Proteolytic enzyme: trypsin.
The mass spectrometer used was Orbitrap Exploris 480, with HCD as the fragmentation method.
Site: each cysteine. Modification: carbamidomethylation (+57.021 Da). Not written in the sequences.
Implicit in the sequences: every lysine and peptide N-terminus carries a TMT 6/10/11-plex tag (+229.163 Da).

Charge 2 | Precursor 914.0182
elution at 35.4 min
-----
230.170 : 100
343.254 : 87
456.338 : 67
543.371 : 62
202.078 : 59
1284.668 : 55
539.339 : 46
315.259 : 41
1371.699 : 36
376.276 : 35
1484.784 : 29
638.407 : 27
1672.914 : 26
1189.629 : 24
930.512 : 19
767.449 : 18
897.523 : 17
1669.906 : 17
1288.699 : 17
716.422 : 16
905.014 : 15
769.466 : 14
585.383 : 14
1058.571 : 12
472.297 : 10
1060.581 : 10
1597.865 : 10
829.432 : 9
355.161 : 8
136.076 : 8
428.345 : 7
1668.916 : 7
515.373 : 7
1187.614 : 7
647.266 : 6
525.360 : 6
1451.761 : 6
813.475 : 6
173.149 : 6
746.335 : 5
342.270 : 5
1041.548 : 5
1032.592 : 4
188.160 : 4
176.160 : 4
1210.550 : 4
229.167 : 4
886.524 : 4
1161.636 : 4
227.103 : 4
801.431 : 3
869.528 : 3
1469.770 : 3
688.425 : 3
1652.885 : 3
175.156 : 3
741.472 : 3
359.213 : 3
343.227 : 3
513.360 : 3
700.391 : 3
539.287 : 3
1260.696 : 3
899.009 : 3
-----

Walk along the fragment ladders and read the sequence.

Precursor m/z = 914.0182, charge = 2+, neutral mass = 1826.022 Da.

From a start of water plus a proton (19.018), the y ions read from the C-terminal end:
y1 376.276: +357.258 = K(+229.16)
y2 539.339: +163.063 = Y
y3 638.407: +99.068 = V
y4 767.449: +129.042 = E
y5 930.512: +163.063 = Y
y6 1058.571: +128.059 = Q
y7 1187.614: +129.043 = E
y8 1284.668: +97.054 = P
y9 1371.699: +87.031 = S
y10 1484.784: +113.085 = L/I
End of the y ladder to MH+: 342.25 = L/I with the terminal +229.16

We read the b series from the N-terminus, starting from a proton (1.007):
b1 343.254: +342.247 = L/I with the terminal +229.16
b2 456.338: +113.084 = L/I
b3 543.371: +87.033 = S
b5 769.466: +226.095 = a gap, perhaps E + P
b6 897.523: +128.057 = Q
b7 1060.581: +163.058 = Y
b8 1189.629: +129.048 = E
b9 1288.699: +99.070 = V
b10 1451.761: +163.062 = Y
What is left from the last b ion to MH+ less water: 357.26 = K(+229.16)

The matching sequence is ILSPEQYEVYK, which has a calculated mass of 1826.023 Da. These steps cannot tell L from I.

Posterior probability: 0.99
Matched peaks:
- 230.170: cleaved tag
- 343.254: b1
- 456.338: b2
- 543.371: b3
- 1284.668: y8
- 539.339: y2
- 315.259: a1
- 1371.699: y9
- 376.276: y1
- 1484.784: y10
- 638.407: y3
- 1189.629: b8
- 930.512: y5
- 767.449: y4
- 897.523: b6
- 1288.699: b9
- 905.014: precursor-H2O(2+)
- 769.466: b5
- 1058.571: y6
- 1060.581: b7
- 355.161: internal-PEQ
- 136.076: Imm-Y
- 428.345: a2
- 515.373: a3
- 1187.614: y7
- 647.266: internal-PEQYE
- 525.360: b3-H2O
- 1451.761: b10
- 746.335: internal-PEQYEV
- 1041.548: y6-NH3
- 1032.592: a7
- 1161.636: a8
- 227.103: internal-PE
- 869.528: a6
- 741.472: a5
- 1260.696: a9